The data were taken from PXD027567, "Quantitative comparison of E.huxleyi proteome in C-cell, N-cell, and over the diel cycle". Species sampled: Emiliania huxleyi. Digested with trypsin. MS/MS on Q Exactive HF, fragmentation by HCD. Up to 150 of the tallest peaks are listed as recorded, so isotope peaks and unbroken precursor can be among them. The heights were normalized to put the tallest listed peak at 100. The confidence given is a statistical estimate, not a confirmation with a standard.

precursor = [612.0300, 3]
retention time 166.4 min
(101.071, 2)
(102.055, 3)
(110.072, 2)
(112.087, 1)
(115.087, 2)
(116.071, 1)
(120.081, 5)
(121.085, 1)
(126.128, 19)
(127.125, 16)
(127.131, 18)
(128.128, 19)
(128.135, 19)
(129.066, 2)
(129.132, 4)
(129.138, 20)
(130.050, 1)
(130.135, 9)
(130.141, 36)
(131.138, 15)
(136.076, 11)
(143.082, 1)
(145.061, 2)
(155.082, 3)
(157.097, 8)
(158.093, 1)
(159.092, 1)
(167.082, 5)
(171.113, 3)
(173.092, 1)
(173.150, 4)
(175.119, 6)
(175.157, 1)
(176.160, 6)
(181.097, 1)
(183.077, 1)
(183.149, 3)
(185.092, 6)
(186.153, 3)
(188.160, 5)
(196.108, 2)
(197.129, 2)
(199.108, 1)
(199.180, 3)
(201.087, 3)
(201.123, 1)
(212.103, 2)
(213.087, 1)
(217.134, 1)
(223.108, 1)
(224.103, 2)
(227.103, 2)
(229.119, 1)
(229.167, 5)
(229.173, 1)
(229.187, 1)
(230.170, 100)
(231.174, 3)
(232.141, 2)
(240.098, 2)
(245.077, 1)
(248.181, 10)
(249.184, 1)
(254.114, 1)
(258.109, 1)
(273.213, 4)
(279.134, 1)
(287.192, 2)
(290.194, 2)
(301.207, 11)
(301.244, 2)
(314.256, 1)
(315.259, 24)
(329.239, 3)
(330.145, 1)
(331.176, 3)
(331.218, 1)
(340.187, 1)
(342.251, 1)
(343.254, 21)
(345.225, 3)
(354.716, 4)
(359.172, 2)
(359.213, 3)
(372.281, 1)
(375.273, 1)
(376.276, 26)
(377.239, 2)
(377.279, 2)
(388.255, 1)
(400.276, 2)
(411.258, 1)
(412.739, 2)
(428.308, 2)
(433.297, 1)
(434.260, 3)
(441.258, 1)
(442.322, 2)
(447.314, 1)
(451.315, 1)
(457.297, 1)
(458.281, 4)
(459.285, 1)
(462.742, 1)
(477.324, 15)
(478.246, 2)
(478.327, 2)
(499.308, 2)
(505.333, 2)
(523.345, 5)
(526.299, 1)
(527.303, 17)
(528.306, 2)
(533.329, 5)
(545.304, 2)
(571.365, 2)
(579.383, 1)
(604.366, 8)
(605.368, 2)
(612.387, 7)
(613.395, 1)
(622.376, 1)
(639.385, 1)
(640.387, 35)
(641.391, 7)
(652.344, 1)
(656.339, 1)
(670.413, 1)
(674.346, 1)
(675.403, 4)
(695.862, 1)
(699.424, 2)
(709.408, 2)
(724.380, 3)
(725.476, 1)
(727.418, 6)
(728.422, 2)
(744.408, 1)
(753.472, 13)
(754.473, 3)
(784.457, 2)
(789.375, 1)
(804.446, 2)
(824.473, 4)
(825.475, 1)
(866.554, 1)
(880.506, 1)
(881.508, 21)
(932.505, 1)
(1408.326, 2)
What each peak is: y1 +K[TMT6plex] = 376.276 | y2 +T = 477.324 | y4 +SY = 727.418 | y5 +P = 824.473 | y5(2+) = 412.739 | b1 +[TMT6plex]-A = 301.207 | b3 +PE = 527.303 | b4 +I = 640.387 | b5 +L = 753.472 | b6 +L = 866.554 | y4-H2O = 709.408 | b4-H2O = 622.376 | a1 = 273.213 | a3 = 499.308 | a5 = 725.476 | internal PEI = 340.187 | imm E = 102.055 | imm Y = 136.076 | intact tag = 230.170 | reporter = 126.128 | reporter = 127.125 | reporter = 127.131 | reporter = 128.128 | reporter = 128.135 | reporter = 129.132 | reporter = 129.138 | reporter = 130.135 | reporter = 130.141 | reporter = 131.138 | intact tag 13C = 231.174 | y1 13C = 377.279 | y2 13C = 478.327 | b3 13C = 528.306 | b4 13C = 641.391 | y4 13C = 728.422 | b5 13C = 754.473 | y5 13C = 825.475
Assignment: [TMT6plex]-APEILLGSPSYTK[TMT6plex] - 99%
Calculated mass: 1833.0653 Da | Error: +1.5 ppm | Share of listed intensity explained: 60% | Backbone bonds with an ion: 9 of 12 | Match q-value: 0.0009 | Protein: Mitogen-activated protein kinase (EHUX00137_LOCUS17130, A0A7S3SAF2) | Protein's organism: Emiliania huxleyi | Measured neutral mass: 1833.068 Da | Order not shown by the fragments: P2-E3, G7-S8, S10-Y11